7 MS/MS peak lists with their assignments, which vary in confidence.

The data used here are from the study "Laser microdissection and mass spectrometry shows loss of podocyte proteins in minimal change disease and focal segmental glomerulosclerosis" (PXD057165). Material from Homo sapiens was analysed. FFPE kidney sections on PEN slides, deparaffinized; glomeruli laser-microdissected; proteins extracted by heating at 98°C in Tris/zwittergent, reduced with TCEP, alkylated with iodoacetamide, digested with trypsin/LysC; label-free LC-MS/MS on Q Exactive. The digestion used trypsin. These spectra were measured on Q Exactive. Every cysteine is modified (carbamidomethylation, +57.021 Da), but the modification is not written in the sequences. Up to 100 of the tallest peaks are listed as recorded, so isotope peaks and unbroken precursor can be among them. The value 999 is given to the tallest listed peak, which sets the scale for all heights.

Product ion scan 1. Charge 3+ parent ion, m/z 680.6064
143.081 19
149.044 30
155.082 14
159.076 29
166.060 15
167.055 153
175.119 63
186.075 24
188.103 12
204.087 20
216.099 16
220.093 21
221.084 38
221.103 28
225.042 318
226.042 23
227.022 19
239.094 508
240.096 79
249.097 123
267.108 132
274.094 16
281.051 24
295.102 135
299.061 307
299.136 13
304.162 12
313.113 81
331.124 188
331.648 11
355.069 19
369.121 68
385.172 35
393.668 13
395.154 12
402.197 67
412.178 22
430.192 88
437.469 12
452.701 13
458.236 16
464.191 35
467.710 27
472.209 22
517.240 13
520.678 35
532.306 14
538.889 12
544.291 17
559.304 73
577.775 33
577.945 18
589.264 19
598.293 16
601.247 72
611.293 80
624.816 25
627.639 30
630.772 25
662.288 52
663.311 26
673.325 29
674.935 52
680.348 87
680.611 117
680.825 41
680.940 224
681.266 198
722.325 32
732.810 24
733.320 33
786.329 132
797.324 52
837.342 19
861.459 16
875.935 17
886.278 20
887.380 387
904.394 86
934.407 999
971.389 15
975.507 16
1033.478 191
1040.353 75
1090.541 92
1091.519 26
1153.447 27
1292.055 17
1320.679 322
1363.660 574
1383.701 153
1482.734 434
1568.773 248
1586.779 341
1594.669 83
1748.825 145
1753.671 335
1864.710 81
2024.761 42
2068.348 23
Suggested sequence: TGQCECQPGITGQHCER, carrying a sodium ion in place of a proton (+21.982 Da) at an undetermined site - 0.90
Ion assignments: 159.076 = b(2), 175.119 = y(1), 304.162 = y(2), 393.668 = y(6)^2, 464.191 = y(3), 577.775 = y(10)^2, 601.247 = y(4), 674.935 = prec-17^3, 680.611 = prec^3, 680.940 = prec^3+i, 786.329 = y(6), 797.324 = y(13)^2, 886.278 = b(7), 887.380 = y(7), 1040.353 = b(9), 1153.447 = b(10), 1753.671 = y(14), 1864.710 = y(15)-17

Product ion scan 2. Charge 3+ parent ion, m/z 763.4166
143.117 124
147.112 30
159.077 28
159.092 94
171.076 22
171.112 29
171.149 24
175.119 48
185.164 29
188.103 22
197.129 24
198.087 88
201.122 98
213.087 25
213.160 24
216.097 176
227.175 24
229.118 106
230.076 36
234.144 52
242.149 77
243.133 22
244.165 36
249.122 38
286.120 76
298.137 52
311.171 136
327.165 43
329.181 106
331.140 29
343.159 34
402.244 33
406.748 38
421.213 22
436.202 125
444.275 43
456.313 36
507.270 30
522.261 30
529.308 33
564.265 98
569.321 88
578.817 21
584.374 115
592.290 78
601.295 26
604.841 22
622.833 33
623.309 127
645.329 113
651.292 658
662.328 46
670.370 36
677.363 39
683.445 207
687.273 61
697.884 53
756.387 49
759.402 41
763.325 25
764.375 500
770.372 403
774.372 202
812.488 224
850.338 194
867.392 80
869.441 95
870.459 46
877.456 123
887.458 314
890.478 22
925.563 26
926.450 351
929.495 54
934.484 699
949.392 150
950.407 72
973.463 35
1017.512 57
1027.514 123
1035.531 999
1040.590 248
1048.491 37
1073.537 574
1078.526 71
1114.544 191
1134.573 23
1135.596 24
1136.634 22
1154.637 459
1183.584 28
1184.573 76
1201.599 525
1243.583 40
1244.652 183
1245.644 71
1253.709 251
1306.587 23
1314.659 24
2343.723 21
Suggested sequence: VTK[Methyl]LQVELDNVTGLLSQSDSK - 0.85
Order not shown by the fragments: V1-T2, K3-L4, S18-D19
Ion assignments: 143.117 = GL-28 internal, 147.112 = y(1), 159.077 = TG internal, 171.112 = GL internal, 188.103 = SQ-28 internal, 198.087 = SQ-18 internal, 201.122 = b(2), 216.097 = SQ internal, 227.175 = LL internal, 229.118 = VE internal, 230.076 = DN internal, 234.144 = y(2), 242.149 = LQ internal, 243.133 = EL internal, 244.165 = TK[Methyl] internal, 311.171 = LSQ-18 internal, 329.181 = LSQ internal, 343.159 = LDN internal, 406.748 = b(7)^2, 436.202 = y(4), 456.313 = b(4), 564.265 = y(5), 584.374 = b(5), 651.292 = y(6), 683.445 = b(6), 697.884 = b(13)-17^2, 812.488 = b(7), 877.456 = y(8), 925.563 = b(8), 934.484 = y(9), 1017.512 = y(10)-18, 1035.531 = y(10), 1040.590 = b(9), 1136.634 = b(10)-18, 1154.637 = b(10), 1253.709 = b(11)

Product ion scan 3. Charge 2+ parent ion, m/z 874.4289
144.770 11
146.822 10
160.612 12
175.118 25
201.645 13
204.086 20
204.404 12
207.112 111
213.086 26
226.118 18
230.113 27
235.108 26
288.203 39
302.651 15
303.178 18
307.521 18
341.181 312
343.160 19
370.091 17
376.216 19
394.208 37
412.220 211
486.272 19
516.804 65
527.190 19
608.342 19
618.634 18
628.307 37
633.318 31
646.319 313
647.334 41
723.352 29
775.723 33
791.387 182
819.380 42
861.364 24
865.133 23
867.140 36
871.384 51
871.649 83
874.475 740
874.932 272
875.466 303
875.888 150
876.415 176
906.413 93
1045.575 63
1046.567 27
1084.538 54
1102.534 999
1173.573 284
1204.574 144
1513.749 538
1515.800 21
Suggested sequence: SFPDKAPVN[Deamidated]GTEQTQK - 0.90
Order not shown by the fragments: S1-F2, P3-K5, P7-V8, G10-T11, E12-Q13, T14-K16
Ion assignments: 207.112 = a(2), 213.086 = PD internal, 230.113 = QT internal, 235.108 = b(2), 341.181 = PDK internal, 376.216 = y(3), 412.220 = PDKA internal, 608.342 = PDKAPV internal, 628.307 = b(6)-18, 633.318 = y(5), 646.319 = b(6), 791.387 = y(7), 906.413 = y(8), 1102.534 = y(10), 1173.573 = y(11), 1513.749 = y(14)

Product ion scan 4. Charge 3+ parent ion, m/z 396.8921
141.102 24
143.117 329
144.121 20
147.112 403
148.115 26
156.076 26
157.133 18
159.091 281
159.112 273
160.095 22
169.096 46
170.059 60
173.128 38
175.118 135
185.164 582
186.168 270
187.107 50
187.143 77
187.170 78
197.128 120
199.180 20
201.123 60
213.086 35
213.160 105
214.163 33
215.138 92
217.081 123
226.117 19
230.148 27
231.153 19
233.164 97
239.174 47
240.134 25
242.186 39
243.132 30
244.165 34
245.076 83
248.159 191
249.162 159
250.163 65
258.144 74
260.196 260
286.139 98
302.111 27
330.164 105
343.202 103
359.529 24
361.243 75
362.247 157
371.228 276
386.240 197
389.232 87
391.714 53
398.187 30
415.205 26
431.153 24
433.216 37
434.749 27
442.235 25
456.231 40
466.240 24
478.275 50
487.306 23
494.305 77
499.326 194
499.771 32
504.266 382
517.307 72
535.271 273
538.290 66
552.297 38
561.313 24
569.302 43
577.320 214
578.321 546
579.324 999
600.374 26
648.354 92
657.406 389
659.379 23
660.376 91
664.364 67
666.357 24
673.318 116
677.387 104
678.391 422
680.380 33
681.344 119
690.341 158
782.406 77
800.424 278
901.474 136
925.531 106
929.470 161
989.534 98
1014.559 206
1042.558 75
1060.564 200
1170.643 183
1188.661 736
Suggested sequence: none found

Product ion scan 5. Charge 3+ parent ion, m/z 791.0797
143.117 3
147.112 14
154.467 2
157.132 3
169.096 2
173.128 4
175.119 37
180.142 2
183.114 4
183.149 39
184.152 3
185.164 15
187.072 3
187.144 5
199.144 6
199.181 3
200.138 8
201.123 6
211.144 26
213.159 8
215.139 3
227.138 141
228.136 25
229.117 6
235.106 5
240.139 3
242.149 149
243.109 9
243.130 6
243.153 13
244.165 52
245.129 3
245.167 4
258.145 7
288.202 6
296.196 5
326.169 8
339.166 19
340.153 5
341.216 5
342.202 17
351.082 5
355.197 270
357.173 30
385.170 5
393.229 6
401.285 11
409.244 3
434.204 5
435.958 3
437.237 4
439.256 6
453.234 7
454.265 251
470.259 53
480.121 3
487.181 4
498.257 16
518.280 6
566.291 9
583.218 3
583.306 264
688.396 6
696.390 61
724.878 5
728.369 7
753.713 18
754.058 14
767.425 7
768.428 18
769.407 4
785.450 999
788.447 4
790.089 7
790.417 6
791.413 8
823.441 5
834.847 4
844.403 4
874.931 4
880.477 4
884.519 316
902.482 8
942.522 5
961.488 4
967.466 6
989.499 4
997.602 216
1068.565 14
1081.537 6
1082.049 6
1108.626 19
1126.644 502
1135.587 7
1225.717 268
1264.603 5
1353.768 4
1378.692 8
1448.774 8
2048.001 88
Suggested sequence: no peptide assigned

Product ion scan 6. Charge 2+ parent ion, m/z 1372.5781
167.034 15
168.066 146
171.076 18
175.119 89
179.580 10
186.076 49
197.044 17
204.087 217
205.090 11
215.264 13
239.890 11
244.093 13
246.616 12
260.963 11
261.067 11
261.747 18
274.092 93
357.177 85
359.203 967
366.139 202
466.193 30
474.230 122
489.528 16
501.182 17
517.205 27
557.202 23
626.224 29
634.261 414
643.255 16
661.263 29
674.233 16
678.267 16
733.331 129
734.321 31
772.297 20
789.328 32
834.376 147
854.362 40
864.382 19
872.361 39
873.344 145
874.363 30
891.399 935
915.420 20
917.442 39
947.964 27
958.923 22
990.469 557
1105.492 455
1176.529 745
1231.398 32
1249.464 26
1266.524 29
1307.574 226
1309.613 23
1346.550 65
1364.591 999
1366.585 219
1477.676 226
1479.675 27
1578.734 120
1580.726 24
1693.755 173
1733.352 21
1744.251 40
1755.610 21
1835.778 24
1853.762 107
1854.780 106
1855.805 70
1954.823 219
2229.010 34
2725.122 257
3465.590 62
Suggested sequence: QDLCGSQTCDTLGMADVGTVCDPSR via the M+1 peak - 0.99
Order not shown by the fragments: Q1-D2, G5-S6, T8-C9, P23-S24
Ion assignments: 175.119 = y(1), 244.093 = b(2), 357.177 = b(3), 359.203 = y(3), 474.230 = y(4), 517.205 = b(4), 557.202 = b(5)-17, 634.261 = y(5), 643.255 = b(6)-18, 661.263 = b(6), 733.331 = y(6), 772.297 = b(7)-17, 834.376 = y(7), 872.361 = b(8)-18, 873.344 = b(8)-17, 874.363 = y(8)-17, 891.399 = y(8), 990.469 = y(9), 1105.492 = y(10), 1176.529 = y(11), 1307.574 = y(12), 1364.591 = y(13), 1477.676 = y(14), 1578.734 = y(15), 1693.755 = y(16), 1835.778 = y(17)-18, 1954.823 = y(18)

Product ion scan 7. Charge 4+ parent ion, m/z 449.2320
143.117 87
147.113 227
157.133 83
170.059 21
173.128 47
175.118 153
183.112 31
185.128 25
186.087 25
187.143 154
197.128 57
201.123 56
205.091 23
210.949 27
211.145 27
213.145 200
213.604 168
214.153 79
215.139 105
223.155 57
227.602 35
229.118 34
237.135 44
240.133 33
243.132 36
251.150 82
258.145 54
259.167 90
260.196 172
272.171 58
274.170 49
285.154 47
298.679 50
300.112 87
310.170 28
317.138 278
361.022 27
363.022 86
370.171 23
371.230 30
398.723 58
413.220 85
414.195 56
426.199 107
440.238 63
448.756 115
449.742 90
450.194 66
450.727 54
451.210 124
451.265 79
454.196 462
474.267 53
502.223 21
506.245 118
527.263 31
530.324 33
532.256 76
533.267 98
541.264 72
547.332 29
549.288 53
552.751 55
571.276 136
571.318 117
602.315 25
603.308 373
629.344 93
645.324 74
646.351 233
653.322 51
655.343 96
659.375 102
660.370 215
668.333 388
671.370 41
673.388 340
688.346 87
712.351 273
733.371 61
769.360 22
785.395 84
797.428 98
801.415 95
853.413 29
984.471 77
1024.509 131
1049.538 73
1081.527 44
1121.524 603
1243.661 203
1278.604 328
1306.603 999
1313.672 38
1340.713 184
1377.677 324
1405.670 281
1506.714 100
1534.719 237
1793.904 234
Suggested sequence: CRHPGELRN[Deamidated]GQVEIK - 0.85
Order not shown by the fragments: C1-R2, G5-N9, G10-Q11
Ion assignments: 147.113 = y(1), 227.602 = b(3)^2, 260.196 = y(2), 285.154 = GQV internal, 300.112 = b(2)-17, 317.138 = b(2), 371.230 = y(3)-18, 414.195 = GQVE internal, 426.199 = a(3), 454.196 = b(3), 552.751 = b(9)-17^2, 668.333 = PGELRN[Deamidated] internal, 673.388 = y(6), 1121.524 = b(9), 1243.661 = y(11), 1278.604 = a(11), 1306.603 = b(11), 1340.713 = y(12), 1377.677 = a(12), 1405.670 = b(12), 1506.714 = a(13), 1534.719 = b(13), 1793.904 = prec